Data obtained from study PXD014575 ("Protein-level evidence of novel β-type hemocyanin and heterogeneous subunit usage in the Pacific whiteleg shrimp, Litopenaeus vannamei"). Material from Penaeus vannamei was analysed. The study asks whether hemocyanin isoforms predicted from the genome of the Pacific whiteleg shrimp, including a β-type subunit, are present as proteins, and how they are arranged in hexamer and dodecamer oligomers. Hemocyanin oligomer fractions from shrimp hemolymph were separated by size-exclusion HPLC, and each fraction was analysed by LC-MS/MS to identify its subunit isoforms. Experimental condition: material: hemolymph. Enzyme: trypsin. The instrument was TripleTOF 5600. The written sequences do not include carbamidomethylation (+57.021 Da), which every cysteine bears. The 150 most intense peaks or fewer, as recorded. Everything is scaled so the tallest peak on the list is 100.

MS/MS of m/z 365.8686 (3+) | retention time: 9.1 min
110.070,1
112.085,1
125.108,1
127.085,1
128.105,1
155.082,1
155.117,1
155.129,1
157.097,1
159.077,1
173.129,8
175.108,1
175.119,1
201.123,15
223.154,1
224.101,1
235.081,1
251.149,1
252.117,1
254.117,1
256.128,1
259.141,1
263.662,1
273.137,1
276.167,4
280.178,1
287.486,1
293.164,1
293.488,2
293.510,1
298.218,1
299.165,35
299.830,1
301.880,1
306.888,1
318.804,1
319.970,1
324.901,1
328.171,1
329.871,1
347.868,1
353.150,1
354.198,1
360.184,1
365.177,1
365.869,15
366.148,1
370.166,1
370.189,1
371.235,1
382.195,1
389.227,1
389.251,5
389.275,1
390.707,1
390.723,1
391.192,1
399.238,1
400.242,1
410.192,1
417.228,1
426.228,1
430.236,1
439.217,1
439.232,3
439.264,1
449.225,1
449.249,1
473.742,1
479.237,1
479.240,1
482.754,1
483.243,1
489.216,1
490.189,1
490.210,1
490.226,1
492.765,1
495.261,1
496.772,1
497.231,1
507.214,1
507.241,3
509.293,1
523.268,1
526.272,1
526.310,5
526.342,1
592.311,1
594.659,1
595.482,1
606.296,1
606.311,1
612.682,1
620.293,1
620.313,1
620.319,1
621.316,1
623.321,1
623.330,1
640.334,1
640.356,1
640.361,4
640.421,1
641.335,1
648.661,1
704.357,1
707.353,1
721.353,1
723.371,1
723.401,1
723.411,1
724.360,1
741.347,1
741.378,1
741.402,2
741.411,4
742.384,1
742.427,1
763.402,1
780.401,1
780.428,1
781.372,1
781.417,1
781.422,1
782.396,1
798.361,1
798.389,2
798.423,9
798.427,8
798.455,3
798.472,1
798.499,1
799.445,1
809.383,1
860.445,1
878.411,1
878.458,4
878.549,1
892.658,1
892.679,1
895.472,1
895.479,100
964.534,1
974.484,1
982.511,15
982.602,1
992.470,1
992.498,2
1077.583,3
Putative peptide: LSPGTNHITR (firm, 99%)
Mods: none | Chemical formula: C46H78N16O15 | Precursor error: +0.7 ppm | Backbone bonds with an ion: 9 of 9 | Organism: Penaeus vannamei | Order not shown by the fragments: none
Assigned peaks: imm. H (110.070) | int PG-CO (127.085) | int PG (155.082) | int GT (159.077) | a2+ (173.129) | y1+ (175.119) | b2+ (201.123) | int HI-CO (223.154) | int HI (251.149) | int PGT (256.128) | y2-NH3+ (259.141) | y4++ (263.662) | y2+ (276.167) | y8+++ (299.165) | p+++ (365.869) | y3+ (389.251) | y7-H2O++ (390.707) | y8-H2O++ (439.232) | y9-H2O++ (482.754) | y9-NH3++ (483.243) | y4+ (526.310) | int PGTNHI (620.313) | int PGTNHI isotope (621.316) | y5-NH3+ (623.330) | y5+ (640.356) | b7+ (707.353) | y6+ (741.402) | y7+ (798.423) | y8-NH3+ (878.458) | y8+ (895.479) | y9+ (982.511)